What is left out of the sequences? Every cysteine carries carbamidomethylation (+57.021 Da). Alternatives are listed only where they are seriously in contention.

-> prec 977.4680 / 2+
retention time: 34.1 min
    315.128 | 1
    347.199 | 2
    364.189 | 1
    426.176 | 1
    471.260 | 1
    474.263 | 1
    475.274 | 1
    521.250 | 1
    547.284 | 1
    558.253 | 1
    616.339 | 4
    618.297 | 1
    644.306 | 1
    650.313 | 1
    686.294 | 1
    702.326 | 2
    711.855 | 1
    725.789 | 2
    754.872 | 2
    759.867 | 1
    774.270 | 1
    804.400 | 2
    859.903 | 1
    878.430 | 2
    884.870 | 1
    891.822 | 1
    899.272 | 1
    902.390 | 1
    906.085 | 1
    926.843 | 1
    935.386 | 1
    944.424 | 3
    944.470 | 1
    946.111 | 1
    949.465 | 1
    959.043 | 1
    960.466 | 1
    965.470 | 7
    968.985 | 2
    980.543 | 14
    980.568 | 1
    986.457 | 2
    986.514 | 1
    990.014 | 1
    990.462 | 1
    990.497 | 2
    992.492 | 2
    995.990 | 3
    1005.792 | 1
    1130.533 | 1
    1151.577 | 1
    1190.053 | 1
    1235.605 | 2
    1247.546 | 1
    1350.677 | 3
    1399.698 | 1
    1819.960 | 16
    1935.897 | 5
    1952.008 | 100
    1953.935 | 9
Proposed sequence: QAQDLYAQASFDPATATR
Posterior probability: 90%
Lower-ranked matches: nothing close
Modified residues: none | Calculated monoisotopic mass: 1952.9228 Da | Precursor error: -0.7 ppm | Intensity explained: 8% | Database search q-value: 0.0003 | Taxon: Caulobacter vibrioides | Observed mass: 1952.921 Da | Stretches of unproven order: Q1-Y6, A7-A9, F11-D12, P13-T15, A16-R18
Fragment annotation:
347.20	y3 +ATR
616.34	y6 +PAT
878.43	y8 +FD
965.47	y9 +S
1235.61	y12 +AQA
618.30	y12(2+)

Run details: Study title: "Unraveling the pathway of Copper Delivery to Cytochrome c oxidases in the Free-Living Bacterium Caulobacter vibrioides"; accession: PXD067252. Sample source (organism): Caulobacter vibrioides NA1000. Experimental condition: strain: NA1000; material: whole cells. Proteolytic enzyme: trypsin. Run on timsTOF Pro.